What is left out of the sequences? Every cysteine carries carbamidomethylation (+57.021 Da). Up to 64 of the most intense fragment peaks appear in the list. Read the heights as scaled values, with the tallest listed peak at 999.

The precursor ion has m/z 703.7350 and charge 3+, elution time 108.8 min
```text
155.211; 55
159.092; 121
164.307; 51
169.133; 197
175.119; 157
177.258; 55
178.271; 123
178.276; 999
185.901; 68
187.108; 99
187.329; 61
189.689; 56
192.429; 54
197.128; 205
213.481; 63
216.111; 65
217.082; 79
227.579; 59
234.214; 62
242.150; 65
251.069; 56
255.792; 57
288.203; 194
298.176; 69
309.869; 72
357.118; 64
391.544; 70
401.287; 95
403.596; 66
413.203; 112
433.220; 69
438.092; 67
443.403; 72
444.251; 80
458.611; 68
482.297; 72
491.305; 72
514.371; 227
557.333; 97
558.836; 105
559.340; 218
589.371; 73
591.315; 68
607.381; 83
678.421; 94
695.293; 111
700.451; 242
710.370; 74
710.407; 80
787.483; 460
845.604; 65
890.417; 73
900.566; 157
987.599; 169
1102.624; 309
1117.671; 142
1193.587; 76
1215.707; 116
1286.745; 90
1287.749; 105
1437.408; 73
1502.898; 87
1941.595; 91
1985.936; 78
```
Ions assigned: y1 175.119; y2 288.203; y3 401.287; y4 514.371; y5 700.451; y6 787.483; y7 900.566; y8 987.599; y9 1102.624; y10 1215.707; y11 1286.745; b2 217.082; b4 413.203; b7 710.370; b6-H2O 591.315; int. PVT 298.176; int. PVTIA 482.297; int. PVPVTI 607.381; Imm-W 159.092; y11 M+1 1287.749
Shortlist:
1) TDPVPVTIALDSLSWLLLR [0.99]
Modified residues: none
Molecular formula: C98H161N23O28
Theoretical neutral mass: 2108.1881 Da
Matched intensity: 39%

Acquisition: Proteolysis was carried out with trypsin. Note that the instrument was Orbitrap Fusion Lumos.